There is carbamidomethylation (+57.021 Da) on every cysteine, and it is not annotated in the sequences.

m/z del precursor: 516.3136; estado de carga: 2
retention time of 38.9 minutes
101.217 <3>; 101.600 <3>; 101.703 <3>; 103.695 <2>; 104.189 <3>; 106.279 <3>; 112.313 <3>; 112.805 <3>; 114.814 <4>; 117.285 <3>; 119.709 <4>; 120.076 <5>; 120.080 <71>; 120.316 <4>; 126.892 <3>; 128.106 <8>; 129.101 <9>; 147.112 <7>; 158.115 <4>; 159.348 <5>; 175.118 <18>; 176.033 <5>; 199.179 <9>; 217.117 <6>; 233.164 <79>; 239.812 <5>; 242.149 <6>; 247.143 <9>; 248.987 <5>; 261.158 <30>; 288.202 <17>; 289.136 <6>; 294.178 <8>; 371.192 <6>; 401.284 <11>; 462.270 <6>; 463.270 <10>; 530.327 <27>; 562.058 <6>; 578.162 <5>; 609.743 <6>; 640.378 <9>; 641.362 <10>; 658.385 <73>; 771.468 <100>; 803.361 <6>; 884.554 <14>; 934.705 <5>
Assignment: FLIQEIIR - 99%
PTMs: none
Theoretical neutral mass: 1030.6175 Da
Precursor error: -4.7 ppm
Share of listed intensity explained: 73%
Neutral mass: 1030.613 Da
Explained peaks:
| m/z | ion |
|---|---|
| 120.080 | imm. F |
| 175.118 | y1 |
| 233.164 | a2 |
| 242.149 | int IQ |
| 261.158 | b2 |
| 288.202 | y2 |
| 371.192 | int IQE |
| 401.284 | y3 |
| 530.327 | y4 |
| 640.378 | y5-H2O |
| 641.362 | y5-NH3 |
| 658.385 | y5 |
| 771.468 | y6 |
| 884.554 | y7 |

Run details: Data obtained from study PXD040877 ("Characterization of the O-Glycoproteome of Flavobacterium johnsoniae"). The sample was sourced from Flavobacterium johnsoniae UW101. Sample conditions: strain: UW101; material: soluble fraction; extract: SDS-PAGE gel bands, trypsin digest. Digestion protease: trypsin. Mass spectrometer used: Orbitrap Fusion Lumos.